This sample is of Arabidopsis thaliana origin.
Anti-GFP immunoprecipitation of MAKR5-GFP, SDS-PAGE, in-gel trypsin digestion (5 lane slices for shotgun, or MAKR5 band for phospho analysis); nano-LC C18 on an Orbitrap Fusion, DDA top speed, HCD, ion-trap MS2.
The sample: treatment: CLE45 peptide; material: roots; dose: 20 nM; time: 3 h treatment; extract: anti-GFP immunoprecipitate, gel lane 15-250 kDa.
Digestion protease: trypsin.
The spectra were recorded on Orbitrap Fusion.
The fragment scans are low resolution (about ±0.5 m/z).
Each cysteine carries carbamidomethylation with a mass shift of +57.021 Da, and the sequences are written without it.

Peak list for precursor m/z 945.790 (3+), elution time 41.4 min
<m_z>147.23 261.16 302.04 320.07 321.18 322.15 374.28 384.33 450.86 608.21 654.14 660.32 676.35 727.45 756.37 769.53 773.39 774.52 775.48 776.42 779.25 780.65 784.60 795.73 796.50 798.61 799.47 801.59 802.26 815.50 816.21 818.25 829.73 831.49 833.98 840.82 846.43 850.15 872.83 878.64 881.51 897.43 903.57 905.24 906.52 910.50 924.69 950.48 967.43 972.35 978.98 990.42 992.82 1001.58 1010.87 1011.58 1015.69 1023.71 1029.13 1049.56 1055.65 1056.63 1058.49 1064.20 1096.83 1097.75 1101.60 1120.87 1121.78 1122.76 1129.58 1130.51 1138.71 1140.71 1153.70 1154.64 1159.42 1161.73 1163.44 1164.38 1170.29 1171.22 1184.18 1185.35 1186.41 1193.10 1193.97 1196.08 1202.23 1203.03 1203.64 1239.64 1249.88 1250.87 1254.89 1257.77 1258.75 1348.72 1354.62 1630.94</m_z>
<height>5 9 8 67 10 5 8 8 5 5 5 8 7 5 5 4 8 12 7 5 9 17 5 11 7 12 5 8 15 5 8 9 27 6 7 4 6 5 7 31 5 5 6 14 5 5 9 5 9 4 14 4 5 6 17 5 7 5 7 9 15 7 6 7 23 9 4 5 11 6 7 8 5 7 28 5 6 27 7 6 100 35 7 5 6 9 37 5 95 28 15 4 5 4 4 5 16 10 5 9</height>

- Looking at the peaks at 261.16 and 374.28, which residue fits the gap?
  The spacing of 113.12 matches leucine or isoleucine (L/I), whose residue mass is 113.08.

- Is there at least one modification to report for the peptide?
  Yes: oxidation on M3 and oxidation on M18.

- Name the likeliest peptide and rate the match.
  DGM[Oxidation]LPNGDFELGPKPSDM[Oxidation]KGTEILNK (confidence 99%)

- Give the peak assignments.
  147.23: y1, 261.16: y2, 302.04: b3-H2O, 320.07: b3, 374.28: y3, 756.37: y7-H2O, 774.52: y7, 775.48: y7 isotope, 967.43: b18 2+, 1010.87: y18 2+, 1049.56: y9, 1096.83: y20 2+, 1153.70: y21 2+, 1193.10: y22-H2O 2+, 1202.23: y22 2+, 1258.75: y23 2+, 1348.72: y12, 1630.94: y15

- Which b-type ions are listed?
  b3 and b18.

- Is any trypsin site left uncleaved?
  1 in total, after K19.